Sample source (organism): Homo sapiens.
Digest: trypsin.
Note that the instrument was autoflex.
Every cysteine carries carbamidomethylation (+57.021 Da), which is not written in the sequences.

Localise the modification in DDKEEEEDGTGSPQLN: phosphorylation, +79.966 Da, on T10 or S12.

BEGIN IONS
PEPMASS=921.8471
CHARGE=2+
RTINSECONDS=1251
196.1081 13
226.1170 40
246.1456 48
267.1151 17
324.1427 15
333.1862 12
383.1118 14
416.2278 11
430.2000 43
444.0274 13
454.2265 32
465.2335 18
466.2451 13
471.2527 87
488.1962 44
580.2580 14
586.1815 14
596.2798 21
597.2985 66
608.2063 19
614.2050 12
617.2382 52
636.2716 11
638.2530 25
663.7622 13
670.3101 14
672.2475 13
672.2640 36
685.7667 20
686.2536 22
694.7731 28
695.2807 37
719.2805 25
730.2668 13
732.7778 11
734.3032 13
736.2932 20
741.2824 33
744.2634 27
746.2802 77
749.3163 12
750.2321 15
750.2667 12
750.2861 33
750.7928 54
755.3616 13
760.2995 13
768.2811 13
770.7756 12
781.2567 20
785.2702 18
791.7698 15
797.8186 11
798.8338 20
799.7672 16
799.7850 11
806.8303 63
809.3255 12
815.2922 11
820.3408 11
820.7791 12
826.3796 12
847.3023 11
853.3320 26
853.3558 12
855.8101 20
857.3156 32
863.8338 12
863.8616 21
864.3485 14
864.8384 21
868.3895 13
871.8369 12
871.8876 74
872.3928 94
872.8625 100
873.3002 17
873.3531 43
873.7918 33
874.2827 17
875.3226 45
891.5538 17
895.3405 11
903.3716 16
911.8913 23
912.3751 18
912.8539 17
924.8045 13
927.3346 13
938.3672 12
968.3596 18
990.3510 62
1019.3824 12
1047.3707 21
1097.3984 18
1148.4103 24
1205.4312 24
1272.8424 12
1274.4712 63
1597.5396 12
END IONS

The modification is on S12: DDKEEEEDGTGS(ph)PQLN. ion(s): y5 at 638.2530, y6 at 695.2807 and b11 at 1205.4312 | fits: S12 | does not fit: T10.

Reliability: firm, 99%
Peak identities:
872.8625 → precursor-H3PO4++
471.2527 → y4
746.2802 → b6
597.2985 → y6-H3PO4
806.8303 → y14++
1274.4712 → b12-H3PO4
990.3510 → b8
750.7928 → b14-H3PO4++ isotope
617.2382 → b5
246.1456 → y2
875.3226 → b7
488.1962 → b4
226.1170 → internal-PQ
695.2807 → y6
750.2861 → b14-H3PO4++
454.2265 → y4-NH3
857.3156 → b7-H2O
638.2530 → y5
1205.4312 → b11
1148.4103 → b10
686.2536 → b13-H3PO4++
1047.3707 → b9
855.8101 → b15++
968.3596 → y9
1097.3984 → y10
912.8539 → precursor-H2O++
864.3485 → y15++
755.3616 → y8-H3PO4
853.3558 → y8
1597.5396 → b14
797.8186 → y14-H2O++
847.3023 → b15-NH3++